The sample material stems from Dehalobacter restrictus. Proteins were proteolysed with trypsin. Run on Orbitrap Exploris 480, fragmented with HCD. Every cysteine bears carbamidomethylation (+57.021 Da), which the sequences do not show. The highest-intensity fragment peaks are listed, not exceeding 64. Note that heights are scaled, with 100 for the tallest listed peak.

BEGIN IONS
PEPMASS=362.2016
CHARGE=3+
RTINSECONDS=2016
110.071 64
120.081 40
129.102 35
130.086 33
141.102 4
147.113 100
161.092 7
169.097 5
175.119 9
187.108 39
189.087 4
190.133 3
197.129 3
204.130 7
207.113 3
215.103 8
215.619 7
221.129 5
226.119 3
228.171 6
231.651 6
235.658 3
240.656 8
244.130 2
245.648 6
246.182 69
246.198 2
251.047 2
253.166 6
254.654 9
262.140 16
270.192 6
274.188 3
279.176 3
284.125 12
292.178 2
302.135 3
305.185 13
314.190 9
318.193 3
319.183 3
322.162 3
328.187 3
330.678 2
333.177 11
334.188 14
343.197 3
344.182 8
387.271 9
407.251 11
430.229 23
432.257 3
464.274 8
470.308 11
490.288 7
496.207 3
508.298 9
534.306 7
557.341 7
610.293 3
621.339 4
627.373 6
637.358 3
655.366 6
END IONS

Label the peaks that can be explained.
| m/z | ion |
|---|---|
| 147.113 | y1 |
| 262.140 | y2 |
| 333.177 | y3 |
| 430.229 | y4 |
| 215.619 | y4++ |
| 270.192 | b2 |
| 407.251 | b3 |
| 204.130 | b3++ |
| 508.298 | b4 |
| 254.654 | b4++ |
| 655.366 | b5 |
| 328.187 | b5++ |
| 129.102 | y1-H2O |
| 130.086 | y1-NH3 |
| 244.130 | y2-H2O |
| 253.166 | b2-NH3 |
| 490.288 | b4-H2O |
| 245.648 | b4-H2O++ |
| 637.358 | b5-H2O |
| 319.183 | b5-H2O++ |
| 627.373 | a5 |
| 141.102 | int PA-CO |
| 169.097 | int PA |
| 284.125 | int PAD |
| 110.071 | imm(H) |
| 120.081 | imm(F) |

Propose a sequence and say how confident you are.
IRHTFPADK [high, 99%]

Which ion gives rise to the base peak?
The annotation at m/z 147.113 is y1, which stands for the last residue (K), charge 1+.

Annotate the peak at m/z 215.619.
At m/z 215.619 the ion is y4++, which denotes the last 4 residues (PADK), charge 2+.